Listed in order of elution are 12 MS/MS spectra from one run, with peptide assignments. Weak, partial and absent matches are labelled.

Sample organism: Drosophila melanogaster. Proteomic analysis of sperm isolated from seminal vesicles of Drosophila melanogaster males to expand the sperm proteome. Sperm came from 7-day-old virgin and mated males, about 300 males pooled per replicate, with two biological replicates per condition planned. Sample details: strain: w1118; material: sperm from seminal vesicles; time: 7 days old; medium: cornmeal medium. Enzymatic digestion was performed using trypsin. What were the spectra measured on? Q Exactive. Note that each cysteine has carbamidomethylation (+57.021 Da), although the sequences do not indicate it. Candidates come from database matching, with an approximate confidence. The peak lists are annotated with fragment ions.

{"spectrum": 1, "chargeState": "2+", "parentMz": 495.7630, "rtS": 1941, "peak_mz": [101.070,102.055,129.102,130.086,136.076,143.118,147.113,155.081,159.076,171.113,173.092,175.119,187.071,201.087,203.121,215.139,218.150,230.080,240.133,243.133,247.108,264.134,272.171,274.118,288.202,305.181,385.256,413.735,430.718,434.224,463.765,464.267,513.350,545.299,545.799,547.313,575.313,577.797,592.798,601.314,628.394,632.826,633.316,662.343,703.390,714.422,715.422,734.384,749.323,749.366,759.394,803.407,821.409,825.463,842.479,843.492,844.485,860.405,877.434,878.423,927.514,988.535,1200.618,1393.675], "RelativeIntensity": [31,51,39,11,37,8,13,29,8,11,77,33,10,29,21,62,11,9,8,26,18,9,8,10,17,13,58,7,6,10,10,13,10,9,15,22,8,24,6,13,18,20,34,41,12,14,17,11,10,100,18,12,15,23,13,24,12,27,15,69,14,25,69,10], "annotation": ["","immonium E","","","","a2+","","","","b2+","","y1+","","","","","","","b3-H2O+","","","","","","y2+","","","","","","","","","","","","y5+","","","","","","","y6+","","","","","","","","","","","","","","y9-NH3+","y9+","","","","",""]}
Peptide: IGSASSAEIR (0.90)
Source protein: Uncharacterized protein, isoform B (Dmel\CG15824, Q9VPV1)

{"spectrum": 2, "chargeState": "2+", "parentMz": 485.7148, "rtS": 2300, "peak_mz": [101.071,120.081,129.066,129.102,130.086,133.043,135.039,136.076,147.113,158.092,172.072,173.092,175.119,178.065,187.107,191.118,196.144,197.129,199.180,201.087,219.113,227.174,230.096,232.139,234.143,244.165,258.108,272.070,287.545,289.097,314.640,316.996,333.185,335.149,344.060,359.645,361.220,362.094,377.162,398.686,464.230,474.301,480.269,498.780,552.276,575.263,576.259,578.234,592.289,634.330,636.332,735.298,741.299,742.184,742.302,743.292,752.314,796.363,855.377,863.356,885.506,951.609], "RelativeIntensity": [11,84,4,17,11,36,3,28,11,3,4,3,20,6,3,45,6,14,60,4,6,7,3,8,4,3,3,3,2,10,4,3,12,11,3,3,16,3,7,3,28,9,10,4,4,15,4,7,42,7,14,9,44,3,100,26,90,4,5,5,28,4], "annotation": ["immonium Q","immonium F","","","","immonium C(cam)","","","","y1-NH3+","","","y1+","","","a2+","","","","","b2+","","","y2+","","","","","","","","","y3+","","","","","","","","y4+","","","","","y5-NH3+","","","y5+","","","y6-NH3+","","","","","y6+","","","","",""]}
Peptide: AFCQMTGR (0.99)
Source protein: Dynein heavy chain at 62B (Dhc62B, Q7KVA7)

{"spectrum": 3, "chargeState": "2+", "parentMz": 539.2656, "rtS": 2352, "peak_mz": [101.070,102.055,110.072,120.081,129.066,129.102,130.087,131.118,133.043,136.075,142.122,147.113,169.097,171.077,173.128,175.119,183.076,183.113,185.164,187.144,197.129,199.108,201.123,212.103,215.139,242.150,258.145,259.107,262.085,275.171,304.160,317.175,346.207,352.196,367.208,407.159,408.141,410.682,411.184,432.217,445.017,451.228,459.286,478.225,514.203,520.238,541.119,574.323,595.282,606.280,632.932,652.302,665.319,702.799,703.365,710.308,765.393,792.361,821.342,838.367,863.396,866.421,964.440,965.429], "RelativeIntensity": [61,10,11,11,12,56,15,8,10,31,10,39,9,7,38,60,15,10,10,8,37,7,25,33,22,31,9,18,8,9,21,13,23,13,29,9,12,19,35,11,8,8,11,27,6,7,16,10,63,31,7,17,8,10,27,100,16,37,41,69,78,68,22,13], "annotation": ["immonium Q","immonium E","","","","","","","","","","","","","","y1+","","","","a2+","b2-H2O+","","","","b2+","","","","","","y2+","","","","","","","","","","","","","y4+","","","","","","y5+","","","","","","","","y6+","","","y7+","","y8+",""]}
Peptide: ITAWQSSER (0.90)
Source protein: Tiggrin (Tig, Q9VMD9)
Apparently also in the isolation window: GALQDYQER (2+, m/z 540.26): 129.066 (b2+); 242.150 (b3+); 432.217 (y3+); 595.282 (y4+); 710.308 (y5+); 838.367 (y6+)

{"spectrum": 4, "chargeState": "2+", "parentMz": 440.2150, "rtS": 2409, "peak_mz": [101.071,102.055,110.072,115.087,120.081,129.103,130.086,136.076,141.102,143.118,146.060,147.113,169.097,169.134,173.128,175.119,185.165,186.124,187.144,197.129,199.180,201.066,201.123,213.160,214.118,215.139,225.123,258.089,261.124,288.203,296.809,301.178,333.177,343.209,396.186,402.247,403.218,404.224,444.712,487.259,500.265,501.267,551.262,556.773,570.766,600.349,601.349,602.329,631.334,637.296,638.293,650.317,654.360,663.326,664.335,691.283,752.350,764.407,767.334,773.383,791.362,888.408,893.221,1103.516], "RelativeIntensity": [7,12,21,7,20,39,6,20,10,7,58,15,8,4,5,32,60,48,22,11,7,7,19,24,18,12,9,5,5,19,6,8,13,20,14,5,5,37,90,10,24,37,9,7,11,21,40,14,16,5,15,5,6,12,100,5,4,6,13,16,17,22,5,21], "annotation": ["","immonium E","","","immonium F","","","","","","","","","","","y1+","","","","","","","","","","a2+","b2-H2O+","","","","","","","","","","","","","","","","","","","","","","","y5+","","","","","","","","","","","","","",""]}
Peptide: IEEDFAR (0.80)

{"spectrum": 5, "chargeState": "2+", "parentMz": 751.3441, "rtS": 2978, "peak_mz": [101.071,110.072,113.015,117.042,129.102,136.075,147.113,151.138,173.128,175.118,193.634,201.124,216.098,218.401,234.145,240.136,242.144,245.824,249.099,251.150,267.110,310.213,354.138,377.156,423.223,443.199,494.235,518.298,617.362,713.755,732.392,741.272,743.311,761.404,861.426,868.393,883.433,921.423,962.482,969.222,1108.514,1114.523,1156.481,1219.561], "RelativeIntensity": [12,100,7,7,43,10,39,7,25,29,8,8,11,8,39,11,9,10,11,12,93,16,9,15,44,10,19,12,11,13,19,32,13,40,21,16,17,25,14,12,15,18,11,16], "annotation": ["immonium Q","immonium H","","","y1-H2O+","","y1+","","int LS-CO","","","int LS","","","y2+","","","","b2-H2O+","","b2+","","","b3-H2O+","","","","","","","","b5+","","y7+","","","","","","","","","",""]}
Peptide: HEQWCPTSELSK (0.90)

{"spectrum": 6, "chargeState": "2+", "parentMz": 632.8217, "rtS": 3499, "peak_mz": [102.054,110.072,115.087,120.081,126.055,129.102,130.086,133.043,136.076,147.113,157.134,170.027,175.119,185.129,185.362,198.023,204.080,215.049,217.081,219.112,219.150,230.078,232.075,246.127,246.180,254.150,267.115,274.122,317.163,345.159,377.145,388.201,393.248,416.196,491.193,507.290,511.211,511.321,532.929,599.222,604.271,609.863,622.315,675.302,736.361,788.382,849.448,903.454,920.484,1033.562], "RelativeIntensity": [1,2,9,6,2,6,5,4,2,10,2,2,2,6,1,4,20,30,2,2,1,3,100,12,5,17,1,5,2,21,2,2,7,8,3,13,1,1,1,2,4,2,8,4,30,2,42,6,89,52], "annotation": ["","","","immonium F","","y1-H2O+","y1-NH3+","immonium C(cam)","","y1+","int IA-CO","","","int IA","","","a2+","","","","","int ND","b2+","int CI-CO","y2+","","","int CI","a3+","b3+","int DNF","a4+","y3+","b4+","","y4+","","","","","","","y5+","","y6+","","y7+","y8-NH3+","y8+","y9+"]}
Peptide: ACIALNDNFVK (0.99)
Source protein: Glyceraldehyde-3-phosphate dehydrogenase (Gapdh3, Q7JY07)

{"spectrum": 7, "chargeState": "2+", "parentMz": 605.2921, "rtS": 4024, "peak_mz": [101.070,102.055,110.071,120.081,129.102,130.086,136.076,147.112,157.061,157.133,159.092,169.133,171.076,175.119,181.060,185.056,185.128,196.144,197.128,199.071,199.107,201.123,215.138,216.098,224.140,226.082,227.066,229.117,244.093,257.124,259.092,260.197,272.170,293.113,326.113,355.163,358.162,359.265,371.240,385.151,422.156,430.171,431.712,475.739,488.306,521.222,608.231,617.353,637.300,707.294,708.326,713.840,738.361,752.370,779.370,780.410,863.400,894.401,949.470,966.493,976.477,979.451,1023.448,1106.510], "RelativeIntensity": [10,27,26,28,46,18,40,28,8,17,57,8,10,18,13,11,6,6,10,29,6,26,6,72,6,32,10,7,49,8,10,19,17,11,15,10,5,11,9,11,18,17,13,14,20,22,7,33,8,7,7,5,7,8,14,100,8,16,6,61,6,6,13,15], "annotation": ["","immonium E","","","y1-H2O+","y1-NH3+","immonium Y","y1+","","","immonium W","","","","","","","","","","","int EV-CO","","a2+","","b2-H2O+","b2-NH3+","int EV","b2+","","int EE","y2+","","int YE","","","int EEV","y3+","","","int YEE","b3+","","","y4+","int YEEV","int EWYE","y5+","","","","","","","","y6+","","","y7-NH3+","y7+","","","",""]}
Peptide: NEWYEEVIK (0.99)
Apparently also in the isolation window: QLFHPEQLITGKEDAANNYAR (4+, m/z 604.56): 175.119 (y1+); 637.300 (y5+); 752.370 (b6+); 894.401 (y8+); 1023.448 (y9+)

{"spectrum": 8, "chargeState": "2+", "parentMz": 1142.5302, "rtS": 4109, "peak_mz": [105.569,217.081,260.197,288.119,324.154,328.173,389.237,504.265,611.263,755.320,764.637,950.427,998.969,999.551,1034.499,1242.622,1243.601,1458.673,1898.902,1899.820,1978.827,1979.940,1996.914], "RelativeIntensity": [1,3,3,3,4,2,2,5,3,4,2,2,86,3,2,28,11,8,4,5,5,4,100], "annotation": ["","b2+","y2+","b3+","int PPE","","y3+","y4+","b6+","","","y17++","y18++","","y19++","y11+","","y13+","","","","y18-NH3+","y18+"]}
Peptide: SEAPPESQSEPNLDEAVDELK (0.90)
Source protein: Axoneme-associated protein mst101(2) (mst101(2), A1Z9G6)

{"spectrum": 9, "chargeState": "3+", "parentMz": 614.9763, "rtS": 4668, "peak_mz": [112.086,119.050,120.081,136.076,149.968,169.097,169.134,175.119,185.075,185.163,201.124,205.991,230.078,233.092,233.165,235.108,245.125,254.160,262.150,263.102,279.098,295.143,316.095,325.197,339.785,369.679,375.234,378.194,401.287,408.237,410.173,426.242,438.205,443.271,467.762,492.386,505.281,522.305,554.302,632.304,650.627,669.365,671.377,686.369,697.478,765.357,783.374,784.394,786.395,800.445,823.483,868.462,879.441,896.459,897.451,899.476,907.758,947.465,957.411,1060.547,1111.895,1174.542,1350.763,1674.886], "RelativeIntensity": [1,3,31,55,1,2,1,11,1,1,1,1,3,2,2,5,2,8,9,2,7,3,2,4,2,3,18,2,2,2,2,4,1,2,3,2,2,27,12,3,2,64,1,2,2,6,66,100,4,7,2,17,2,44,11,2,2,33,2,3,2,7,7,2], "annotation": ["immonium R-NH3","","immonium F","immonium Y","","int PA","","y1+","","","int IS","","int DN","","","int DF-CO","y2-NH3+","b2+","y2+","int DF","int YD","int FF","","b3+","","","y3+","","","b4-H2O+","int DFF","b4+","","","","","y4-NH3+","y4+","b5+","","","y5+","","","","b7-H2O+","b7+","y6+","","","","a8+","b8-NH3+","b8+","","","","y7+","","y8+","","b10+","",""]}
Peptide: RPATQDNLYDFFISR (0.99)
Source protein: Male fertility factor kl3 (kl-3, A8Y5B7)

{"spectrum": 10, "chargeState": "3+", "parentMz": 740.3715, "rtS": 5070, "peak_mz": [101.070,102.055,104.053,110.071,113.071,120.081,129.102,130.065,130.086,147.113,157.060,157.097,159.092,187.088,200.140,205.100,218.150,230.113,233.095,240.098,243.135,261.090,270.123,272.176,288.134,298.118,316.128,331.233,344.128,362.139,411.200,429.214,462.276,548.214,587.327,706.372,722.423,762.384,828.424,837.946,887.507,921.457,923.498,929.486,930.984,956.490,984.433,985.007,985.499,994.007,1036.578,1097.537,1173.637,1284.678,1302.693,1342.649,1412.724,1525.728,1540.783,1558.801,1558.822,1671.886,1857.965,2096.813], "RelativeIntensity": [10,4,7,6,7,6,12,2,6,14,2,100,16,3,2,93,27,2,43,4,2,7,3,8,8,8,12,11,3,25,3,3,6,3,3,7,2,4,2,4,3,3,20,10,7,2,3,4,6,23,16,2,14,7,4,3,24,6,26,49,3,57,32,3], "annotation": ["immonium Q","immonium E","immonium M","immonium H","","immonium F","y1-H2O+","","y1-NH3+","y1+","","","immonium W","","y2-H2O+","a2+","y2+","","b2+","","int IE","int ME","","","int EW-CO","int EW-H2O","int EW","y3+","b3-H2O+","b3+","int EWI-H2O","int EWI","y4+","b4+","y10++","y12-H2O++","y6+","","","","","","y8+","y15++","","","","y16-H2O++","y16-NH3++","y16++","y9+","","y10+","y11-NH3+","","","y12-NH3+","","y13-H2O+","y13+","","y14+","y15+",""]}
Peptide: TMEWIEQQHLNSFLMIAK (0.99)
Source protein: Cytosol aminopeptidase (S-Lap3, Q961W5)

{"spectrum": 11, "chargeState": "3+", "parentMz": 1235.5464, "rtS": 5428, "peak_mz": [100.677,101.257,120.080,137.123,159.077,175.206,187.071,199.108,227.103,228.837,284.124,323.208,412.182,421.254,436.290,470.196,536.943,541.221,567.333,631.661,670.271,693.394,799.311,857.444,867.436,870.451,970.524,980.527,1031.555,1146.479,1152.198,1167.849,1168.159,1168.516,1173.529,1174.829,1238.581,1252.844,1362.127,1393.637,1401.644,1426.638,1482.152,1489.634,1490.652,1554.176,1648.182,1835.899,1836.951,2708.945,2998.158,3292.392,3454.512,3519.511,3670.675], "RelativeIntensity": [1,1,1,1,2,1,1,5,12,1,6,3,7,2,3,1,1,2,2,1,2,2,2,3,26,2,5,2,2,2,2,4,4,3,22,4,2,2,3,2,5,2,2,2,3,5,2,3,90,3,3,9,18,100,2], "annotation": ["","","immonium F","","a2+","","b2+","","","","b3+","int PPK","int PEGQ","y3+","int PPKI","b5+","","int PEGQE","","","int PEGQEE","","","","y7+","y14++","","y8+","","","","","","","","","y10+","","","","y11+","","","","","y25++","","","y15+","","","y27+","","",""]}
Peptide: DAPEGQEEEDEEM(+15.99)SFEPPKIYEEIPSFDFVR (0.90)
Source protein: Male fertility factor kl3 (kl-3, A8Y5B7)

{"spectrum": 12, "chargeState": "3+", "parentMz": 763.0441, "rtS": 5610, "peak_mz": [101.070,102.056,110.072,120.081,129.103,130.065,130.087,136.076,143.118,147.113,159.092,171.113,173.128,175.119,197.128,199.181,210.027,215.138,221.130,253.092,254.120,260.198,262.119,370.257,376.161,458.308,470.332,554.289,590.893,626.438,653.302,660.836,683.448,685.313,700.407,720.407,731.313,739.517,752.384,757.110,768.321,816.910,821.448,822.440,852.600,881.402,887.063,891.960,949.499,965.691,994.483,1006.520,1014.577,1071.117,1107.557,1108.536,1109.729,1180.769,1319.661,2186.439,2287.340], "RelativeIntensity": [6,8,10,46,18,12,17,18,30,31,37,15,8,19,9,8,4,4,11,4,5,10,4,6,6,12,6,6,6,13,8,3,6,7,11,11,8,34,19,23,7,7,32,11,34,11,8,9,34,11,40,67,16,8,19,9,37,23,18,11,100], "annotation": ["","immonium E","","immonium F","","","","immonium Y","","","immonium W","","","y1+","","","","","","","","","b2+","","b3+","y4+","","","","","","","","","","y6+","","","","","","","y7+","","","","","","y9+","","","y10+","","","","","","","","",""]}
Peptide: FNNLYSLENWGGATFDVALR (0.90)
Source protein: Pyruvate carboxylase (Pcb, Q0E9E2)
Apparently also in the isolation window: GLEDTHDLLLAGSLLLRPIIK (3+, m/z 763.12): 147.113 (y1+); 171.113 (b2+); 260.198 (y2+); 470.332 (y4+); 626.438 (y5+); 739.517 (y6+); 852.600 (y7+); 881.402 (b8+); 965.691 (y8+); 994.483 (b9+); 1180.769 (y11+)